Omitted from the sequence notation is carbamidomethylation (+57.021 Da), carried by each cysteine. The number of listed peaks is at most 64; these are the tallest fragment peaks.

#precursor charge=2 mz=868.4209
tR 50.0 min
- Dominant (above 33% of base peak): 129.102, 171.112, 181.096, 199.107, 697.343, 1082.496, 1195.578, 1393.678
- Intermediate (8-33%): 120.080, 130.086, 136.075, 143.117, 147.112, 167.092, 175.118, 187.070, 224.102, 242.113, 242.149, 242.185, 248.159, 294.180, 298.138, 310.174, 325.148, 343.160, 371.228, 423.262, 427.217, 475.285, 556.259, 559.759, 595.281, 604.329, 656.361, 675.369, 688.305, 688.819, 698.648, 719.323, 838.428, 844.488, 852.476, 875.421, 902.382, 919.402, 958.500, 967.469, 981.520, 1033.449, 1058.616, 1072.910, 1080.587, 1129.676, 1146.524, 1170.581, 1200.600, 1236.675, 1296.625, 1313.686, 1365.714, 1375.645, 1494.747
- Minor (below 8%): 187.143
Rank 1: GSPTPTLDEYAENITK
Chance of being right: 0.99
Modifications: none; Chemical formula: C75H118N18O29; Precursor error: -2.3 ppm; Explained intensity: 61%; Cleavages seen: 12 of 15; Protein: ATP-dependent clp protease ATP-binding subunit (clpC, A0A6B9XNB8); Protein positions: 167-182; Neutral mass: 1734.827 Da; Order not fixed by the main ion series: G1-P3, N13-I14
Peak annotations:
- y1-H2O, 129.10
- y1-NH3, 130.09
- imm Y, 136.08
- y1, 147.11
- int(PT-CO), 171.11
- int(PT-H2O), 181.10
- int(PT), 199.11
- b3-H2O, 224.10
- b3, 242.11
- y2, 248.16
- b4-H2O, 325.15
- b4, 343.16
- int(PTLD), 427.22
- y4, 475.29
- int(PTLDE), 556.26
- y5, 604.33
- y6, 675.37
- y12^2+, 697.34
- int(PTLDEY), 719.32
- y7, 838.43
- y8, 967.47
- y9, 1082.50
- y10, 1195.58
- y11, 1296.63
- y12, 1393.68
Looks chimeric with: KLEEGVVETASGLLYK/2 at m/z 868.48, with b2 242.19, y2 310.17, b3 371.23, b6 656.36, y8 852.48, y9 981.52, y10 1080.59, b12 1200.60, y12 1236.68, b13 1313.69, y13 1365.71

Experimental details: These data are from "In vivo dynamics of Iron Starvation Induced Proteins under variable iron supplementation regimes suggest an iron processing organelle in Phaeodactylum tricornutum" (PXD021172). Sample from Phaeodactylum tricornutum. Conditions of this sample: material: cells. Digestion of the proteins employed trypsin. Acquisition instrument: Q Exactive Plus.